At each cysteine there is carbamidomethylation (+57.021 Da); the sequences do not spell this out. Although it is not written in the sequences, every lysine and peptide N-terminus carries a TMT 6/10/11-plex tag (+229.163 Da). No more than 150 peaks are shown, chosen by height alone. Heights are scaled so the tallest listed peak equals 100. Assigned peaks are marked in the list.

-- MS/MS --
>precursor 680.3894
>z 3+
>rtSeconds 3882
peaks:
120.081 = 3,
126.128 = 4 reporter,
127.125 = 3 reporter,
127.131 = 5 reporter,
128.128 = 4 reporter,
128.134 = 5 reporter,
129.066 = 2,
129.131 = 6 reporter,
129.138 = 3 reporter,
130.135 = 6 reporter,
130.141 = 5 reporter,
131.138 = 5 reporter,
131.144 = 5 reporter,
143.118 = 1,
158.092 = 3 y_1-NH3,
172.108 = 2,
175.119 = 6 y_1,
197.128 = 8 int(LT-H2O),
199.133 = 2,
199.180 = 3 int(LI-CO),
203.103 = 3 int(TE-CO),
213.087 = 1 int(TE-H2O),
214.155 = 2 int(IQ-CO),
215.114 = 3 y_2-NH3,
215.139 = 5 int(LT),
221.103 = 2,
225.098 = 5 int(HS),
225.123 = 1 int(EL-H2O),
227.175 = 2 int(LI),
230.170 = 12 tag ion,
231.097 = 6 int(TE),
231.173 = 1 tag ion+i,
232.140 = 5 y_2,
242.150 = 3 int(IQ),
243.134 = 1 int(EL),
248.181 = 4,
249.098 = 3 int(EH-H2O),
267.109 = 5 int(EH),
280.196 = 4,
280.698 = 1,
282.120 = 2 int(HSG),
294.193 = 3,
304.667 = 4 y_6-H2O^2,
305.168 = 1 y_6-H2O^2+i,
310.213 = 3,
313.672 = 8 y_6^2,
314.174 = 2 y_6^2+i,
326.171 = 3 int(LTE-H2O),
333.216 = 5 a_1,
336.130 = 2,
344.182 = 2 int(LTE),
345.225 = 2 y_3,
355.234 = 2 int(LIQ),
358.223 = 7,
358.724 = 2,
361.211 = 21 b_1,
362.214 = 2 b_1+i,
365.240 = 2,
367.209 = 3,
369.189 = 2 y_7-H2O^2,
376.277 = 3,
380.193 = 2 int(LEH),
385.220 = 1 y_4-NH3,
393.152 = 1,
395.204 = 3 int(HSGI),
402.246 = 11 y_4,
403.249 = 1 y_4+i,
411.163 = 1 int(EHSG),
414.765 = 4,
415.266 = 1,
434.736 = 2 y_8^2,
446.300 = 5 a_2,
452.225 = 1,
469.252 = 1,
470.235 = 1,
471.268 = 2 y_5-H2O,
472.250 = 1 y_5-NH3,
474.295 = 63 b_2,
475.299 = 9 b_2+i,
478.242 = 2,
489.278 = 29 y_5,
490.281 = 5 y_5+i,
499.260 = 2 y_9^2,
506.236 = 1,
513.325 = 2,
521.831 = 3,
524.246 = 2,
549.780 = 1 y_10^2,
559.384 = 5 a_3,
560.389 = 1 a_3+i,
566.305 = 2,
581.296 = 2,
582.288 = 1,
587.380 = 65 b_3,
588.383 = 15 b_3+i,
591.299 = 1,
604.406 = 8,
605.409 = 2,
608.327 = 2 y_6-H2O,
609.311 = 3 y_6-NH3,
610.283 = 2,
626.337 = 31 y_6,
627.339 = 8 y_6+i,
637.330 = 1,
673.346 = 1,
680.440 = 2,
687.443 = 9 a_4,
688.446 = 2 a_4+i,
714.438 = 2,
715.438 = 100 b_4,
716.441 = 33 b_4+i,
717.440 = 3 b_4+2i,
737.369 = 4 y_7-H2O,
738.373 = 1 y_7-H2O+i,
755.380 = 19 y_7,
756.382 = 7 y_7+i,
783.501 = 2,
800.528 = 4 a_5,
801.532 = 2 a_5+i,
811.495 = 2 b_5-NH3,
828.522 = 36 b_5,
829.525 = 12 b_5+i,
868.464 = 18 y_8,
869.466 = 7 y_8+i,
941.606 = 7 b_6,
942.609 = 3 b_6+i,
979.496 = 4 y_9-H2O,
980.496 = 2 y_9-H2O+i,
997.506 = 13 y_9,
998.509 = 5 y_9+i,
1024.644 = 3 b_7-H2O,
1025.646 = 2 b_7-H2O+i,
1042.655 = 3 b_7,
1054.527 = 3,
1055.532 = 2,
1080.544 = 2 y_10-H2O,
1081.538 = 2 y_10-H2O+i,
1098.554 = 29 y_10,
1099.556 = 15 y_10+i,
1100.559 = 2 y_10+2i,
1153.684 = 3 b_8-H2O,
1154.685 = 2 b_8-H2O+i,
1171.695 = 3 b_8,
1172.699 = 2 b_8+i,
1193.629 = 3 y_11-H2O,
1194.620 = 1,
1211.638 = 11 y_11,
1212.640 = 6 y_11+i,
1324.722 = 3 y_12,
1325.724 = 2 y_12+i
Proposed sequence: MLIQILTELEHSGIGR
Match confidence: 0.99
Share of listed intensity explained: 90% | Cleavages seen: 15 of 15 | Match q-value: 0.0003 | From protein: Serine/threonine-protein kinase mTOR (Mtor, P42346) | Measured neutral mass: 2038.146 Da

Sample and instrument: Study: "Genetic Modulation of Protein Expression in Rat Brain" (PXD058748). Species sampled: Rattus norvegicus. Digestion: trypsin. Run on Orbitrap Fusion, fragmented with HCD.